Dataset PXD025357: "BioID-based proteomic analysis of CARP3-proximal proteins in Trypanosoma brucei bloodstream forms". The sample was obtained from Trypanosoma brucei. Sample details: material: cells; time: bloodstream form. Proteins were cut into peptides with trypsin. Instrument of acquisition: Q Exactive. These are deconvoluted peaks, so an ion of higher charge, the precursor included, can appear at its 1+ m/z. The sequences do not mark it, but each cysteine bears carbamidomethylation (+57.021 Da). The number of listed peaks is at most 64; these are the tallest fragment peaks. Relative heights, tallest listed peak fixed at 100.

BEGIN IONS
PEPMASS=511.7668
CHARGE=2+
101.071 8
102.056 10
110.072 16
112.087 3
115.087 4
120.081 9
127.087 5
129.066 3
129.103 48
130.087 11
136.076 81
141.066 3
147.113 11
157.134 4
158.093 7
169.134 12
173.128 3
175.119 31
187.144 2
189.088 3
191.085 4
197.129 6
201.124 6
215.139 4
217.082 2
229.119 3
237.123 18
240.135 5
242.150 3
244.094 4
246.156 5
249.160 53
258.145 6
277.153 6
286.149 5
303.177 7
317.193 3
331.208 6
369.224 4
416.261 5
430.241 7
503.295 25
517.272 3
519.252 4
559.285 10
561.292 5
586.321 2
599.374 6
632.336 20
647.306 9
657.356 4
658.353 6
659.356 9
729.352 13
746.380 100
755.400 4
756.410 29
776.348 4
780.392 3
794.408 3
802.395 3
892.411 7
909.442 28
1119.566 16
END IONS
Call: LYNESIQR
Match confidence: almost certain
Alternative assignments: none
Formula: C44H71N13O15 | Calculated mass: 1021.5193 Da | Precursor error: -0.2 ppm | Cleavages seen: 7 of 7 | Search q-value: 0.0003 | Protein: Uncharacterized protein (Tb11.01.2390, Q383L7) | Measured neutral mass: 1021.519 Da
Peak assignments: immonium Q (101.071), immonium E (102.056), immonium R-NH3 (112.087), immonium Y (136.076), y1-NH3 (158.093), internal SI-CO (173.128), y1 (175.119), internal ES-CO (189.088), internal SI (201.124), internal ES (217.082), internal IQ (242.150), internal NE (244.094), a2 (249.160), b2 (277.153), y2-NH3 (286.149), y2 (303.177), y3 (416.261), y4 (503.295), y5 (632.336), y6-NH3 (729.352), y6 (746.380), y7-NH3 (892.411), y7 (909.442)